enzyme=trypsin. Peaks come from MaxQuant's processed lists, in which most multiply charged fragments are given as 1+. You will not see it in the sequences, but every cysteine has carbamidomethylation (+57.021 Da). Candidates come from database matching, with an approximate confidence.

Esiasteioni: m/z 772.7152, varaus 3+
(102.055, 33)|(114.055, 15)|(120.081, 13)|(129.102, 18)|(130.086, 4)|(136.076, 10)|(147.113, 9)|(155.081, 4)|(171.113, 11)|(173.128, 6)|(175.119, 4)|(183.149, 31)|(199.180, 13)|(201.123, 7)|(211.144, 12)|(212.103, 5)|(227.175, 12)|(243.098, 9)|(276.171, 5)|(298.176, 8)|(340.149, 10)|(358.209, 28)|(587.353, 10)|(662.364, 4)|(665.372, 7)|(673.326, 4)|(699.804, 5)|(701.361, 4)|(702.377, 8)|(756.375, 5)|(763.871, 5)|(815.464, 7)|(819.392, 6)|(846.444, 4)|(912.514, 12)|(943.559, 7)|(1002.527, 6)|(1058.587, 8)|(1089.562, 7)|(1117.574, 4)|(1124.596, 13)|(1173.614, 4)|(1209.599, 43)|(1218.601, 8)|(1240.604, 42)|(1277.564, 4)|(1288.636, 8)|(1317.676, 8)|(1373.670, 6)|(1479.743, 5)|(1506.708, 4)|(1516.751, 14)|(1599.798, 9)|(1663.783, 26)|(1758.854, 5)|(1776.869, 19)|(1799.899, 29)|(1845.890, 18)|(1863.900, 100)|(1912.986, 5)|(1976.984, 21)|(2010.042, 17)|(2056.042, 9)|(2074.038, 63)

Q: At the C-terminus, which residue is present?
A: It is lysine (K).

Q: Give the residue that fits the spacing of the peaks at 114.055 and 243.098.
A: The residue matching the gap of 129.043 is glutamate (E), residue mass 129.043.

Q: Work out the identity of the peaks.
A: y16 (1863.90) | y18 (2074.04) | imm(E) (102.06) | int. PI-28 (183.15) | y16-64 (1799.90) | y3 (358.21) | y14 (1663.78) | y17 (1976.98) | y15 (1776.87) | y1-18 (129.10) | y16-18 (1845.89) | y18-64 (2010.04) | b1 (114.06) | y13 (1516.75) | int. PI (211.14) | y5 (587.35) | b3 (340.15) | y1 (147.11) | b2 (243.10) | y18-18 (2056.04) | y11 (1288.64) | y9 (1058.59) | y6 (702.38) | int. PIS (298.18) | y7 (815.46) | y8 (943.56) | int. IS (201.12) | int. IS-28 (173.13) | y17-64 (1912.99) | int. PN (212.10) | y15-18 (1758.85) | int. PISLM(ox)D (673.33) | y10 (1173.61) | y12^2+ (701.36) | y1-17 (130.09)

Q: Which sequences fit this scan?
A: (ac)-AEPISLM(ox)DIDDDKIDTKPNK
Probability: 0.99

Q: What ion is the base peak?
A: m/z 1863.900 is y16: the last 16 residues (SLMDIDDDKIDTKPNK), charge 1+.

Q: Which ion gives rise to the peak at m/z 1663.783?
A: The signal at m/z 1663.783 is annotated y14: the last 14 residues (MDIDDDKIDTKPNK), charge 1+.